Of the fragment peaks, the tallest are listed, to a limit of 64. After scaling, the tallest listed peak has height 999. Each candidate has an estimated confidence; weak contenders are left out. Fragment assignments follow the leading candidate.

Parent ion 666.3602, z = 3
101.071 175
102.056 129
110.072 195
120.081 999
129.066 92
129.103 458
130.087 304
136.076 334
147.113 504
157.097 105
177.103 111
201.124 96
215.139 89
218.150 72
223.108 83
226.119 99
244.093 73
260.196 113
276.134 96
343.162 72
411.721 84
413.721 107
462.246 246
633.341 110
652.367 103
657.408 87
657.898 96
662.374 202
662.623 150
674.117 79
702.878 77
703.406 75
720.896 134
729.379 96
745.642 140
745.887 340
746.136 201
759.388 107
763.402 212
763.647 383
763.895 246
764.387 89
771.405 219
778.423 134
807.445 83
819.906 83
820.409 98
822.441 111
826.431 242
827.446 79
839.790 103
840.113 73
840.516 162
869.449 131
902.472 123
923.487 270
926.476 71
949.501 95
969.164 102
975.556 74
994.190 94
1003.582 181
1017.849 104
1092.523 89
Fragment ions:
- 102.056: E immonium
- 110.072: H immonium
- 120.081: F immonium
- 129.103: a2+
- 130.087: y1-NH3+
- 147.113: y1+
- 157.097: b2+
- 244.093: internal-GAD
- 260.196: y2+
- 343.162: b4+
- 633.341: y18+++
- 652.367: y12++
- 720.896: y13++
- 771.405: y14++
- 819.906: b16++
- 820.409: b16++ M+1
- 869.449: b17++
- 949.501: y18++
Proposed peptides:
1. VGADLTHVFCAREAAPVIK (confidence 0.99)
Elemental formula: C89H145N25O25S
Calculated monoisotopic mass: 1996.0564 Da
Error: +1.2 ppm
Bonds covered: 9 of 18
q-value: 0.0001
Precursor neutral mass: 1996.059 Da

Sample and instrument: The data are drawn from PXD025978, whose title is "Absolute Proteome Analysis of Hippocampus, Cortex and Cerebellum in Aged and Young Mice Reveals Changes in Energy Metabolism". Source species: Mus musculus. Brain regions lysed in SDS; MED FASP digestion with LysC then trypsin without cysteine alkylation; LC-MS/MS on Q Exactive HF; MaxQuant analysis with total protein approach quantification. Experimental condition: strain: C57BL/10J; extract: SDS lysate, MED FASP LysC and trypsin digest. The sample was digested using trypsin. Fragmentation by HCD; spectra measured on Q Exactive HF.